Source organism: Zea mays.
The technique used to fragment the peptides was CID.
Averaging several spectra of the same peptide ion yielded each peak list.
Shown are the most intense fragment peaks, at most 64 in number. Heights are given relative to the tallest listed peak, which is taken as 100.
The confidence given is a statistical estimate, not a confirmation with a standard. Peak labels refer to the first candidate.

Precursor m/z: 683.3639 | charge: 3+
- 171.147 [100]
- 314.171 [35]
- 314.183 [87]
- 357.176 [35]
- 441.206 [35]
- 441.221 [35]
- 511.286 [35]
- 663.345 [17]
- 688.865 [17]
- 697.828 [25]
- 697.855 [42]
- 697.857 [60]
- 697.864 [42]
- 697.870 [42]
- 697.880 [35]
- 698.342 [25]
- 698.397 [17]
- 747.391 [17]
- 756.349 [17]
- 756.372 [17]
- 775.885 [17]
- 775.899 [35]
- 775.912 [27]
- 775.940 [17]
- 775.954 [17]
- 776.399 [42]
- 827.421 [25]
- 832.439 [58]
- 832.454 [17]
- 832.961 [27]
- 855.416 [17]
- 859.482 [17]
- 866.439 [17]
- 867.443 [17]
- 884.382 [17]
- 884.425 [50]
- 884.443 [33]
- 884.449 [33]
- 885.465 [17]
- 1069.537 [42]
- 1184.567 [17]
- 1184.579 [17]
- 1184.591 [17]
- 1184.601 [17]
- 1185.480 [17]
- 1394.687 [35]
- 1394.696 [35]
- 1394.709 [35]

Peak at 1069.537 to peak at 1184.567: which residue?
The spacing comes out at 115.030. That corresponds to aspartate (D), residue mass 115.027.

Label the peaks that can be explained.
441.221 y3, 756.372 y6, 884.425 y8, 1069.537 y10, 1184.567 y11, 1394.696 y13, 697.855 y13^2, 747.391 y14^2, 775.899 y15^2, 832.439 y16^2, 314.171 b3, 171.147 a2, 314.183 internal GKGA, 357.176 internal DALG, 511.286 internal PIDGK

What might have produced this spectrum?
{"VVDALGVPIDGKGALSDHER": "high, 99%"}

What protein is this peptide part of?
ATP synthase subunit alpha, mitochondrial (ATPA, P05494), residues 109 to 128.